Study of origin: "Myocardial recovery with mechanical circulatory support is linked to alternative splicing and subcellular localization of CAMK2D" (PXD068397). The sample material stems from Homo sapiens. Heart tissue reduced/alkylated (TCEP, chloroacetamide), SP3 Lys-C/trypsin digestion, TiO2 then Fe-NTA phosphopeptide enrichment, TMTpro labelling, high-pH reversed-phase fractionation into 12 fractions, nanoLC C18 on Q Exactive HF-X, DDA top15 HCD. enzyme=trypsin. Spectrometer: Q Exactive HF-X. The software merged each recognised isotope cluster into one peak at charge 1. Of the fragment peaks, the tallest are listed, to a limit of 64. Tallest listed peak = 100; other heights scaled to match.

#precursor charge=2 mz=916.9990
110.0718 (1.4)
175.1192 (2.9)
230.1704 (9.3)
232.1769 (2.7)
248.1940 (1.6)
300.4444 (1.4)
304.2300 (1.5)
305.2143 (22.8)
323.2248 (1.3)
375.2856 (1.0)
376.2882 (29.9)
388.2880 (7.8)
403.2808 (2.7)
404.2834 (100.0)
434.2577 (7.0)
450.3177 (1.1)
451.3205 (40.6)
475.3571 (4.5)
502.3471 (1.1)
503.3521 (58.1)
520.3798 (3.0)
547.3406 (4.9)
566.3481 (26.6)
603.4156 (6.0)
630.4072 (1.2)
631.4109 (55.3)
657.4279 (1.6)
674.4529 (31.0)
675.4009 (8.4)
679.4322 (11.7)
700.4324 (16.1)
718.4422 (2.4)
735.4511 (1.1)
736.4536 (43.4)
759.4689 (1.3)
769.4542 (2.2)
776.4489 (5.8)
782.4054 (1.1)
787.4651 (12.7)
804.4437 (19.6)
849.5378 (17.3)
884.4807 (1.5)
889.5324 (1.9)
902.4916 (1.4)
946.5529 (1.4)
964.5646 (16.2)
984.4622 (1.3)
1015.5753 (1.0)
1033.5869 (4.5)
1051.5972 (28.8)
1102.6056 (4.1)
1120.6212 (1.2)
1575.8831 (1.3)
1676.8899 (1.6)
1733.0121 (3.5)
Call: [+304.2071]-VVQC[+47.9847]SDLGLDK[+304.2071] (0.90)
Modified residues: a TMTpro tag on the N-terminus, trioxidation on C4 and a TMTpro tag on K11
Elemental formula: C65[13C]14H135N15[15N]4O27S
Monoisotopic mass: 1831.9847 Da
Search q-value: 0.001
Measured neutral mass: 1831.983 Da
Order not fixed by the main ion series: none
Fragment matches:
* 404.2834 = b1
* 503.3521 = b2
* 631.4109 = b3
* 736.4536 = y4
* 451.3205 = y1
* 376.2882 = a1
* 1051.5972 = y7
* 566.3481 = y2
* 305.2143 = tag ion
* 849.5378 = y5
* 964.5646 = y6
* 679.4322 = y3
* 603.4156 = a3
* 1033.5869 = y7-H2O
* 475.3571 = a2
* 718.4422 = y4-H2O
* 946.5529 = y6-H2O
* 984.4622 = b6
* 782.4054 = b4